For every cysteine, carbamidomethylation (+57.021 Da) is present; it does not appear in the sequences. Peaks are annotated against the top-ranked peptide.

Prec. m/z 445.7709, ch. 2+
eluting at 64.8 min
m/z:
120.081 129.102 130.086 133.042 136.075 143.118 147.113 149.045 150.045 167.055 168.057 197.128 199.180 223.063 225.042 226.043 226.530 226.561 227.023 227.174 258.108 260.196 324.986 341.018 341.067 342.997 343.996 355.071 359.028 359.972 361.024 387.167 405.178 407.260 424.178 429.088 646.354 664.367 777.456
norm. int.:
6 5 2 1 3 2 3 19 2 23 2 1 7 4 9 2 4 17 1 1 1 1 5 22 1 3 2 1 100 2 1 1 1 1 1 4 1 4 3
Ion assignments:
- a(2), 199.180
- imm. F, 120.081
- y(1)-H2O, 129.102
- y(5), 664.367
- y(1), 147.113
- y(6), 777.456
- y(1)-NH3, 130.086
- y(2), 260.196
- b(2), 227.174
- y(5)-H2O, 646.354
- y(3), 407.260
Possible peptides: {"LLEQFIK": "80%"}
Precursor neutral mass: 889.527 Da

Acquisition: The sample was taken from Fervidobacterium pennivorans DSM 9078. The protein sample was treated with trypsin for digestion. Spectra from Orbitrap Exploris 480.